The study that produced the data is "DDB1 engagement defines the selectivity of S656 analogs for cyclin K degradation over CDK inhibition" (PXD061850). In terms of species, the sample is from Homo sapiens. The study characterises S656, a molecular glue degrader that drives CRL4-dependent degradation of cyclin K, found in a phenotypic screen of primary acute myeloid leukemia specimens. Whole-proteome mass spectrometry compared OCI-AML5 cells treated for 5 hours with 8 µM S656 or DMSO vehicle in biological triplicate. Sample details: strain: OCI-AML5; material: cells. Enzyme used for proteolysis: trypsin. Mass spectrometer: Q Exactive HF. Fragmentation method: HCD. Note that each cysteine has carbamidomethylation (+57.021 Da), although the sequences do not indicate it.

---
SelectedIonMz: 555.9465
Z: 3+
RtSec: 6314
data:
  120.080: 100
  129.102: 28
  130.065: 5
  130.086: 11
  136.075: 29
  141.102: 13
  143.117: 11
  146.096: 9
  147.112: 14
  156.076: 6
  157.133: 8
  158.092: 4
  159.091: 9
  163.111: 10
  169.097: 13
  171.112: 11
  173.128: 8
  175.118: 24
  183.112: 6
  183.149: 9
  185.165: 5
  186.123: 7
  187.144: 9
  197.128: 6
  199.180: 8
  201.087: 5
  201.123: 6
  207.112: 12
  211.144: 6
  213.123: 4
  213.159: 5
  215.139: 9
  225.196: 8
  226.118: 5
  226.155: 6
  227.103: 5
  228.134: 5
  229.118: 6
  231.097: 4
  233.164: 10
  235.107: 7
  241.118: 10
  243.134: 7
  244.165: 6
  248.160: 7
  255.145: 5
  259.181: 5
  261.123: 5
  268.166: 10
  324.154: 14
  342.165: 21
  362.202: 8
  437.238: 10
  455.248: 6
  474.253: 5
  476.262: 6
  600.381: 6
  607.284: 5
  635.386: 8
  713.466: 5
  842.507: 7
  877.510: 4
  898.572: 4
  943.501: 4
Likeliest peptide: [Delta:H(2)C(2)]-VDTILEFSQNMNTK - 85%
PTMs: an acetaldehyde adduct on the N-terminus | Theoretical neutral mass: 1664.8080 Da | Precursor error: +5.8 ppm | Share of listed intensity explained: 38% | From protein: Exportin-1 (XPO1, O14980) | Observed mass: 1664.818 Da | Stretches of unproven order: V1-D2, L5-Q9, N10-M11
Explained peaks:
- y1, 147.112
- y2, 248.160
- y3, 362.202
- y5, 607.284
- b2, 241.118
- b3, 342.165
- b4, 455.248
- y1-H2O, 129.102
- y1-NH3, 130.086
- b3-H2O, 324.154
- b4-H2O, 437.238
- a2, 213.123
- imm. F, 120.080